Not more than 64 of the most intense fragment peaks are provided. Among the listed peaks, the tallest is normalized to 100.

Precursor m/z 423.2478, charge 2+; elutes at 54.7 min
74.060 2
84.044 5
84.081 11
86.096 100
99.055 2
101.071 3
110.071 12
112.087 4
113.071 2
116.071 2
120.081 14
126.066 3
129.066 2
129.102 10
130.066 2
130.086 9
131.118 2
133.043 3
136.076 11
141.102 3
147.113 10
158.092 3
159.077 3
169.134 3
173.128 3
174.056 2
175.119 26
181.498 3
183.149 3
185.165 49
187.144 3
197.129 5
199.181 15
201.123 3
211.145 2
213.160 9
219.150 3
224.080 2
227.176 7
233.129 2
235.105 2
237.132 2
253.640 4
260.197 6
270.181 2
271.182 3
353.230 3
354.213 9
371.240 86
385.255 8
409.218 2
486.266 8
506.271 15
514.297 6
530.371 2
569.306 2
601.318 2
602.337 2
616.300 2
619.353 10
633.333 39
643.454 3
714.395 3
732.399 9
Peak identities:
86.10 → imm L/I
112.09 → imm R-NH3
120.08 → imm F
158.09 → y1-NH3
169.13 → int PV-CO
175.12 → y1
185.17 → a2
197.13 → int PV
213.16 → b2
353.23 → y3-H2O
354.21 → y3-NH3
371.24 → y3
486.27 → y4
616.30 → y5-NH3
633.33 → y5
714.40 → y6-H2O
732.40 → y6
Match: LVFDPVR (99%)
Calculated mass: 844.4807 Da | Error: +0.4 ppm | Bond coverage: 5 of 6 | Protein match: Haloacid dehalogenase family hydrolase domain-containing protein (TGME49_236860, S8EZJ7) | Position in protein: 1323-1329

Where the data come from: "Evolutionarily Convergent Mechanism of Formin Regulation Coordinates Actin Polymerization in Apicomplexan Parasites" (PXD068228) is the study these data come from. Sample organism: Toxoplasma gondii ME49. Experimental condition: strain: ME49; extract: in-gel tryptic digest. Digest: trypsin. Analysis was carried out on Orbitrap Eclipse.